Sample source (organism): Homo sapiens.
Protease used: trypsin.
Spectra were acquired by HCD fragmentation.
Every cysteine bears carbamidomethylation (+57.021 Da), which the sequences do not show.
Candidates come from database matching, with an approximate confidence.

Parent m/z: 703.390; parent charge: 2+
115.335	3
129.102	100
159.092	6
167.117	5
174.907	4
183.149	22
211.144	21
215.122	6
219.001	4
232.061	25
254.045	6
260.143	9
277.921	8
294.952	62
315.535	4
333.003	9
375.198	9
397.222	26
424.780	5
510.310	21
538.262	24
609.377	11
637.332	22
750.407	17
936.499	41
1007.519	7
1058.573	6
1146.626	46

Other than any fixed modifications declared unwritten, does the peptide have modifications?
None to report.

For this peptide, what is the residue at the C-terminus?
Lysine (K)

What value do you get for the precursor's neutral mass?
Applying (m/z − 1.00728) × 2 yields 1404.765 Da.

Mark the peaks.
375.20: y(3) +NNK | 538.26: y(4) +Y | 637.33: y(5) +V | 750.41: y(6) +L | 936.50: y(7) +W | 1146.63: y(9) +PL | 260.14: b(2) +MK | 129.10: y(1)-H2O | 397.22: internal-PLW | 510.31: internal-PLWL | 609.38: internal-PLWLV | 159.09: W immonium

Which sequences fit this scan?
MKPLWLVYNNK
Certainty: fairly confident, 90%

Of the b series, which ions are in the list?
b2.

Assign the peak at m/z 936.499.
The signal at m/z 936.499 corresponds to y(7), namely the last 7 residues (WLVYNNK), charge 1+.

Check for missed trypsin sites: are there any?
Count: 0.

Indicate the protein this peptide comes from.
Phosphatidylinositol 4,5-bisphosphate 3-kinase catalytic subunit beta isoform (PIK3CB, P42338), residues 783 to 793.